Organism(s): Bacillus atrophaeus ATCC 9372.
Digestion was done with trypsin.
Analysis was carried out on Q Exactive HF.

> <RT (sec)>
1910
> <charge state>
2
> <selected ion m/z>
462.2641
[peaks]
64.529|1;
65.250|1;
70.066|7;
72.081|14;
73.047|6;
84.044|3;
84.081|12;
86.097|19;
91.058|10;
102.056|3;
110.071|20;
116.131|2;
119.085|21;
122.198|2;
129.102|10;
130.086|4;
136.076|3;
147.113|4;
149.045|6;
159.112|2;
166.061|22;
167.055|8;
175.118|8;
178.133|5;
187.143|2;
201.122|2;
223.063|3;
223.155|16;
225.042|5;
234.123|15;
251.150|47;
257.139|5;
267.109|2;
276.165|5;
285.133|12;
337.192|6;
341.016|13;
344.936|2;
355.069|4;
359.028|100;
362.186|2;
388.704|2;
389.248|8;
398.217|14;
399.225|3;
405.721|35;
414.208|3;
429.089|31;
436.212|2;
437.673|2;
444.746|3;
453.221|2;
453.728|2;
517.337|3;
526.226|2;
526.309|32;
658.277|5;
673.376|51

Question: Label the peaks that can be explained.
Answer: Imm-L/I (86.097); Imm-H (110.071); y1 (175.118); a2 (223.155); b2 (251.150); internal-HF-CO (257.139); y2 (276.165); internal-HF (285.133); y5^2+ (337.192); y3 (389.248); b3 (398.217); y6^2+ (405.721); y4 (526.309); y5 (673.376)

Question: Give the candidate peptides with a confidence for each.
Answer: LHFHITR
Reliability: firm

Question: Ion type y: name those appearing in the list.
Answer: y1, y2, y3, y4, y5 and y6.

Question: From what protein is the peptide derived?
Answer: Oligoendopeptidase F (BATR1942_14395, A0ABN3ZHZ2), residues 505 to 511.

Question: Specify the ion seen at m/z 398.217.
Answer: That peak, m/z 398.217, is b3: the first 3 residues (LHF), charge 1+.